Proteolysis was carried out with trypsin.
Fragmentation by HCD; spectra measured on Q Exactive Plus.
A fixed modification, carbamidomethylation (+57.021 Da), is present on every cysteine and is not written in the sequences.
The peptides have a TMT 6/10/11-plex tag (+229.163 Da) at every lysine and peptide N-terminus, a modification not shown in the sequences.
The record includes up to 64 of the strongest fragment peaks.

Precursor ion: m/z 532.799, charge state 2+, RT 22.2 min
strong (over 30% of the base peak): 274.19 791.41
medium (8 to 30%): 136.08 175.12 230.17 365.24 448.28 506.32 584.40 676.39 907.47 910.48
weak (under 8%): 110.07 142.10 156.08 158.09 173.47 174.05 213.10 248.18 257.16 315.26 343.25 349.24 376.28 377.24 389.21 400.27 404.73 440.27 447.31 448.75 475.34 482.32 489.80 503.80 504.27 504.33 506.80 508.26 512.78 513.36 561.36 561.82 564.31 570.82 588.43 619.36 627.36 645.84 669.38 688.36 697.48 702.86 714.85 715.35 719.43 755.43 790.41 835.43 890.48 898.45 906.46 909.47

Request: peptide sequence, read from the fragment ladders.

Given a precursor m/z of 532.799 and a charge of 2+, the neutral mass equals 1063.583 Da.

y-ion series, C-terminus onward, starting at 19.018 (water plus a proton):
y1 175.12: +156.10 = R
y2 274.19: +99.07 = V
y3 389.21: +115.02 = D
y 688.36: +299.15 = possibly L/I + W
From the last y ion to the intact peptide (MH+): 376.23 = F with the terminal +229.16

b ions in order from the N-terminus, measured from a proton (1.007):
b1 377.24: +376.23 = F with the terminal +229.16
b2 448.28: +71.04 = A
b3 561.36: +113.08 = L/I
b4 676.39: +115.03 = D
b5 791.41: +115.02 = D
b6 890.48: +99.07 = V
Mass difference, last b ion to MH+ minus H2O: 156.10 = R

With a calculated mass of 1063.586 Da, FALDDVR is the matched peptide. The ladders do not distinguish L from I.

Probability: 99%
Peak labels: 158.09 [y1-NH3], 175.12 [y1], 230.17 [whole tag], 257.16 [y2-NH3], 274.19 [y2], 349.24 [a1], 377.24 [b1], 389.21 [y3], 448.28 [b2], 561.36 [b3], 676.39 [b4], 688.36 [y6], 791.41 [b5], 890.48 [b6]